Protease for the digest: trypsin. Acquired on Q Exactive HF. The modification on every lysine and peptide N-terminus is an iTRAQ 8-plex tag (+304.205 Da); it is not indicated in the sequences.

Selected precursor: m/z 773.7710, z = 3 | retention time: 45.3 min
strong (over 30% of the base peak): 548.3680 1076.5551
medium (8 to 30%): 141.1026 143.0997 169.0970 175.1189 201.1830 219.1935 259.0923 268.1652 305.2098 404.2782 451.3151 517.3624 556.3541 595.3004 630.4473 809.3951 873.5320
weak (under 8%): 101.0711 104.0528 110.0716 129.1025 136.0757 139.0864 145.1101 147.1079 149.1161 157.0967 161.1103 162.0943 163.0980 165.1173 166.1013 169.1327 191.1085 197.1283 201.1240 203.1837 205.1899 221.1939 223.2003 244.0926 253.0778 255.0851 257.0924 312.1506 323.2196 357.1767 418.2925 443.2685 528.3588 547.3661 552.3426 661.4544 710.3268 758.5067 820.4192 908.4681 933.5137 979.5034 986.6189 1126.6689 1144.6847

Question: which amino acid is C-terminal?
The residue is arginine (R).

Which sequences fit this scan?
VILQDLTGVPAVVDFAAMR [0.99]

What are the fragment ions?
175.1189 -> y1, 595.3004 -> y5, 710.3268 -> y6, 809.3951 -> y7, 908.4681 -> y8, 979.5034 -> y9, 1076.5551 -> y10, 404.2782 -> b1, 517.3624 -> b2, 630.4473 -> b3, 758.5067 -> b4, 873.5320 -> b5, 986.6189 -> b6, 1144.6847 -> b8, 1126.6689 -> b8-H2O, 268.1652 -> internal VPA, 357.1767 -> internal LQD, 101.0711 -> immonium Q, 104.0528 -> immonium M, 305.2098 -> cleaved tag